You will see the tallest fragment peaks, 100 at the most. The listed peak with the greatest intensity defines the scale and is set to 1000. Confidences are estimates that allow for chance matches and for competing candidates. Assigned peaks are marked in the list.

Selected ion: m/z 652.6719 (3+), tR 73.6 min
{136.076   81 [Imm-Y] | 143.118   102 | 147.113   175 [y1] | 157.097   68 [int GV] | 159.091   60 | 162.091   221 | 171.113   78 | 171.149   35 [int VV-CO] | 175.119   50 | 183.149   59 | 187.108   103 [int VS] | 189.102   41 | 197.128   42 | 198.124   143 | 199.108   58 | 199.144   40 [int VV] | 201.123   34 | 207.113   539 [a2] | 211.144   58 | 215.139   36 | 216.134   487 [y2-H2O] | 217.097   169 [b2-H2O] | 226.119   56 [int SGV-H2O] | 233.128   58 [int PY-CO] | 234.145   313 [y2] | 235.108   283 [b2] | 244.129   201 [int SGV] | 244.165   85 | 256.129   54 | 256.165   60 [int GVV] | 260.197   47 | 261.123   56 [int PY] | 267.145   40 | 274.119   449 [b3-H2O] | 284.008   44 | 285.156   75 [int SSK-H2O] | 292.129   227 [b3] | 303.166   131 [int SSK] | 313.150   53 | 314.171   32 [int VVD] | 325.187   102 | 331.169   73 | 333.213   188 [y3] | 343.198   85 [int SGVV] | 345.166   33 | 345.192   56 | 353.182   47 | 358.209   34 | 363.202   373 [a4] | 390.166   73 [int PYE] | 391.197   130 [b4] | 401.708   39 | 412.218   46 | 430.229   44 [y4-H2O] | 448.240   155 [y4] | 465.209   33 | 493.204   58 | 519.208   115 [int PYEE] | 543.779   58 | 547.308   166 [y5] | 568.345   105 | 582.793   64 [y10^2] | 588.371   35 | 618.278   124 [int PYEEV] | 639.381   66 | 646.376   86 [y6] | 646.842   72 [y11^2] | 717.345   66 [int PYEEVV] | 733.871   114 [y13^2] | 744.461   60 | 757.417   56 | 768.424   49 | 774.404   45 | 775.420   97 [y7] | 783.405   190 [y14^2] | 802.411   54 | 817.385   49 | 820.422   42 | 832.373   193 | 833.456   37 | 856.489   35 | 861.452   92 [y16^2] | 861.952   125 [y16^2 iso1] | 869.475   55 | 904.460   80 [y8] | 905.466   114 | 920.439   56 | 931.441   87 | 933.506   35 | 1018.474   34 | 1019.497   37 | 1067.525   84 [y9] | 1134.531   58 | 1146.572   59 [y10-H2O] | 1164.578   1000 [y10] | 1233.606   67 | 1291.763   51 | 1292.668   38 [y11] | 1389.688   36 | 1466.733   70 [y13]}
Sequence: FSGVVSSKPYEEVVDVSK
Conf.: near certain, 99%
Lower-ranked matches: none
Calculated monoisotopic mass: 1954.9888 Da | Explained intensity: 69% | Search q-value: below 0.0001 | Protein match: Acetoacetyl-CoA synthetase (aacs, A0A8C4HZ94)
Likely also present: VAPEEHPVLLTEAPLNPK [z=3] - b2 171.11, y2 244.17, y3 358.21, y5 568.35, y6 639.38, y7 768.42, y8 869.48, y12 1291.76

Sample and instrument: The sample comes from Dicentrarchus labrax. Conditions of this sample: material: liver; time: 85 days of feeding. Digestion: trypsin. The instrument in this experiment was Q Exactive.